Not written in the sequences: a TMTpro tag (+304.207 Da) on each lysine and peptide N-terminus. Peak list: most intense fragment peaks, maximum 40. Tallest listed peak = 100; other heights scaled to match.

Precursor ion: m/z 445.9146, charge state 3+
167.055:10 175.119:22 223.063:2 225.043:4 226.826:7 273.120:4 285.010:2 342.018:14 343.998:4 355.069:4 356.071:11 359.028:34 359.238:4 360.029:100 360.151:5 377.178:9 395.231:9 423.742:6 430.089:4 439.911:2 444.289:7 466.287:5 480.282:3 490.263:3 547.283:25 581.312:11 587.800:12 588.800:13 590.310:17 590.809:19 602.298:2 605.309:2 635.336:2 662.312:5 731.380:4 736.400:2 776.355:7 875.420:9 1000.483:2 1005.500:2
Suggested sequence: RVNDGISDR - secure, 99%
Chemical formula: C48[13C]7H95N17[15N]2O19
Precursor mass error: -0.6 ppm
Cleavages seen: 7 of 8
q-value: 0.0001
From protein: Uncharacterized protein (Bd1797, Q6MM47)
Protein positions: 217-225
Protein's organism: Bdellovibrio bacteriovorus
Order not shown by the fragments: S7-D8
Fragment annotation:
175.119,y1
273.120,y2-NH3
360.151,y3-NH3
377.178,y3
395.231,b4^2
423.742,b5^2
439.911,p-H2O^3
480.282,b6^2
490.263,y4
547.283,y5
581.312,b8^2
662.312,y6
776.355,y7
875.420,y8

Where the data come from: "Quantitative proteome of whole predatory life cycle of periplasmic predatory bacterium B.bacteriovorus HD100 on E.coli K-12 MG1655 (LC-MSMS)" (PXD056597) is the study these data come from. The sample derives from Bdellovibrio bacteriovorus HD100. Experimental condition: strain: HD100 and K-12 MG1655; material: cell pellet; genotype: wild type; medium: Ca/HEPES buffer. The peptides come from proteins digested with trypsin. The measurements were made on Orbitrap Fusion Lumos.